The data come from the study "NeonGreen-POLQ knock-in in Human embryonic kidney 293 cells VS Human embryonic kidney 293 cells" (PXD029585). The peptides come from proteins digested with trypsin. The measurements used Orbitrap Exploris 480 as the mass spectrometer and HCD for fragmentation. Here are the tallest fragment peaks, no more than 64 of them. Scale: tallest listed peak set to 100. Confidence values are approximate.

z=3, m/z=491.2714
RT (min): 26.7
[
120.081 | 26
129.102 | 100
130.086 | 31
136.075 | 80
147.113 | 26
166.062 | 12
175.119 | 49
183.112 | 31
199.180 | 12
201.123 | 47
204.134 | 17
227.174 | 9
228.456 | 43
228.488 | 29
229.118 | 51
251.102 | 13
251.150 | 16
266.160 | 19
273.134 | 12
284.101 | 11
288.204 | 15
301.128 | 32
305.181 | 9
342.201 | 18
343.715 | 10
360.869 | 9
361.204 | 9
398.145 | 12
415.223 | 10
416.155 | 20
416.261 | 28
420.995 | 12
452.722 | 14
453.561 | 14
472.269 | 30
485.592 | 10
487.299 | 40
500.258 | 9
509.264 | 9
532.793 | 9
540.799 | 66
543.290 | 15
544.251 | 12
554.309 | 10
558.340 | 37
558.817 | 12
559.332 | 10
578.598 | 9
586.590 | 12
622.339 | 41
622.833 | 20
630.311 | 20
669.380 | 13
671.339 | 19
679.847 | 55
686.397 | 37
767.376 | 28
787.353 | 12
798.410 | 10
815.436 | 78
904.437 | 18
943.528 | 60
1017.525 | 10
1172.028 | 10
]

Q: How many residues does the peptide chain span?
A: 13 residues.

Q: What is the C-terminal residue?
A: K, lysine.

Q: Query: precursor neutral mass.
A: 1470.792 Da, which is the difference m/z − 1.00728 multiplied by 3.

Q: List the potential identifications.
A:
  LDLIIHHSTHTGK (99%)

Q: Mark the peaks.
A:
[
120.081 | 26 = ?
129.102 | 100 = y1-H2O
130.086 | 31 = y1-NH3
136.075 | 80 = ?
147.113 | 26 = y1
166.062 | 12 = ?
175.119 | 49 = ?
183.112 | 31 = ?
199.180 | 12 = ?
201.123 | 47 = a2
204.134 | 17 = y2
227.174 | 9 = ?
228.456 | 43 = ?
228.488 | 29 = ?
229.118 | 51 = b2
251.102 | 13 = ?
251.150 | 16 = ?
266.160 | 19 = ?
273.134 | 12 = ?
284.101 | 11 = ?
288.204 | 15 = ?
301.128 | 32 = ?
305.181 | 9 = y3
342.201 | 18 = b3
343.715 | 10 = ?
360.869 | 9 = ?
361.204 | 9 = ?
398.145 | 12 = ?
415.223 | 10 = ?
416.155 | 20 = ?
416.261 | 28 = ?
420.995 | 12 = ?
452.722 | 14 = y8^2
453.561 | 14 = ?
472.269 | 30 = ?
485.592 | 10 = parent-NH3^3
487.299 | 40 = ?
500.258 | 9 = y9-H2O^2
509.264 | 9 = y9^2
532.793 | 9 = ?
540.799 | 66 = ?
543.290 | 15 = y5
544.251 | 12 = ?
554.309 | 10 = ?
558.340 | 37 = ?
558.817 | 12 = ?
559.332 | 10 = ?
578.598 | 9 = ?
586.590 | 12 = ?
622.339 | 41 = ?
622.833 | 20 = ?
630.311 | 20 = ?
669.380 | 13 = ?
671.339 | 19 = ?
679.847 | 55 = ?
686.397 | 37 = ?
767.376 | 28 = y7
787.353 | 12 = ?
798.410 | 10 = ?
815.436 | 78 = ?
904.437 | 18 = y8
943.528 | 60 = ?
1017.525 | 10 = y9
1172.028 | 10 = ?
]
Probable co-eluting peptide: LDYHKEQAAQLR (3+, m/z 491.26): y1 (175.119) | y2 (288.204) | y3 (416.261) | y4 (487.299) | y6 (686.397) | y7 (815.436) | y8 (943.528)